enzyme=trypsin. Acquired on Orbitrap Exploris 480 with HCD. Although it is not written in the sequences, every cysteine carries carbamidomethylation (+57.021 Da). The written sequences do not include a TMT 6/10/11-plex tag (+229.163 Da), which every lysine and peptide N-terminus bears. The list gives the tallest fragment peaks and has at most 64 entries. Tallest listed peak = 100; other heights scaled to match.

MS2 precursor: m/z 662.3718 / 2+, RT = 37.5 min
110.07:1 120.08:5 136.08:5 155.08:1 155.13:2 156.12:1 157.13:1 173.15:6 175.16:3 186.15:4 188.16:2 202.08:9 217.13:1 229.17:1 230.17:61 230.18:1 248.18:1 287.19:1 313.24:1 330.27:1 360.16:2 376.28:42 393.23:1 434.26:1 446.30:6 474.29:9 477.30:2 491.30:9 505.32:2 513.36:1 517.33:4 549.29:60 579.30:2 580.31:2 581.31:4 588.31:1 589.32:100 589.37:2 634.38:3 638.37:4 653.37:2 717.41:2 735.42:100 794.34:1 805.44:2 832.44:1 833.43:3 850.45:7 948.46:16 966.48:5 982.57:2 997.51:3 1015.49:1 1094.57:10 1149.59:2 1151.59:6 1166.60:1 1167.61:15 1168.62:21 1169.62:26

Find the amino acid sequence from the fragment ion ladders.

The neutral mass is 1322.729 Da for the 2+ precursor at m/z 662.3718.

y ladder, read from the C-terminal end, beginning with water plus a proton (19.018):
y1 376.28: +357.26 = K(+229.16)
y2 491.30: +115.02 = D
y3 638.37: +147.07 = F
y4 735.42: +97.05 = P
y5 850.45: +115.03 = D
y6 997.51: +147.06 = F
Subtract the last y ion from the whole peptide (MH+): 326.23 = P with the terminal +229.16

b ladder from the N-terminus, baseline proton = 1.007:
b2 474.29: +473.28 = possibly F + P, or L/I + M, after taking off the terminal +229.16
b3 589.32: +115.03 = D
b5 833.43: +244.11 = possibly F + P, or L/I + M
b6 948.46: +115.03 = D
Gap between the last b ion and the whole peptide (MH+, less water): 357.27 = K(+229.16)

The spectrum matches PFDPFDK, whose calculated mass is 1322.728 Da.

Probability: 99%
Fragment assignments: Imm-F (120.08), tag ion (230.17), FDP internal (360.16), y1 (376.28), a2 (446.30), b2 (474.29), y2 (491.30), b3 (589.32), y3 (638.37), p-18^2 (653.37), y4-18 (717.41), y4 (735.42), a5 (805.44), y5-18 (832.44), b5 (833.43), y5 (850.45), b6 (948.46), y6 (997.51)